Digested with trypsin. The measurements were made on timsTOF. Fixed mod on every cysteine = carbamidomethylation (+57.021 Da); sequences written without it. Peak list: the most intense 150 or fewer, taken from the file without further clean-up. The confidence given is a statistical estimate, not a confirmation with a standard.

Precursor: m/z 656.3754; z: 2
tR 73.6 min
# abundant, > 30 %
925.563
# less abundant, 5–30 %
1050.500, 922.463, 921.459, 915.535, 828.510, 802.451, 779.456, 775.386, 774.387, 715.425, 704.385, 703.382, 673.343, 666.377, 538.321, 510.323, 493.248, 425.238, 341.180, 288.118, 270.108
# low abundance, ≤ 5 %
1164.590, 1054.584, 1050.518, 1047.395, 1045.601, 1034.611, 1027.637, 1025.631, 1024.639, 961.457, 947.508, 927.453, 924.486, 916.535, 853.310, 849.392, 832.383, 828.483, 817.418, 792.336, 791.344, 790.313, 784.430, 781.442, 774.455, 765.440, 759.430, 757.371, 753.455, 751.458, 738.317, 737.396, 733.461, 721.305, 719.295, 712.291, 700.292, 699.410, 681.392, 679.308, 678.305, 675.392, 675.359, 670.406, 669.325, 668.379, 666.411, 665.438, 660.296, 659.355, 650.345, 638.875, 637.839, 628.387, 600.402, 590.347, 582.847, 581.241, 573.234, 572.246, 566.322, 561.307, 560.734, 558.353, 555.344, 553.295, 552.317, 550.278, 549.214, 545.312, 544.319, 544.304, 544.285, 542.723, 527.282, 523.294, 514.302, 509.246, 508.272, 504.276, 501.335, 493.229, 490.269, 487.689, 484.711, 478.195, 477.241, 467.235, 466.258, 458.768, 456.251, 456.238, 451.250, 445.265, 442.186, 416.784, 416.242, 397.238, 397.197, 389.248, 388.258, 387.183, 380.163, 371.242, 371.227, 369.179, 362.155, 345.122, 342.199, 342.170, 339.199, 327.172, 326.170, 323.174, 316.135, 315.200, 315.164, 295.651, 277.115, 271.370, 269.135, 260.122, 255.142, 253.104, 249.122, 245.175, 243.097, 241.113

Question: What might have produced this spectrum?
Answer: GETVPLDVLQIK 99%

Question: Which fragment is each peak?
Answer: 501.335 y4; 600.402 y5; 715.425 y6; 828.510 y7; 925.563 y8; 1024.639 y9; 288.118 b3; 387.183 b4; 924.486 b9; 371.227 y3-NH3; 270.108 b3-H2O; 260.122 a3; 326.170 int(PLD); 425.238 int(VPLD); 456.238 int(DVLQ); 538.321 int(PLDVL); 666.377 int(PLDVLQ)

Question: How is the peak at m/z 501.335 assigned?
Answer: m/z 501.335 is due to y4, that is, the last 4 residues (LQIK), charge 1+.

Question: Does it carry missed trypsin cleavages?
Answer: Missed sites: 0.

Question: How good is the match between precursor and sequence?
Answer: Referenced to the computed m/z of 656.3796, the error is -6.3 ppm.

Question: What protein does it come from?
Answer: Acylglycerol kinase, mitochondrial (AGK, A6QR07), residues 185 to 196.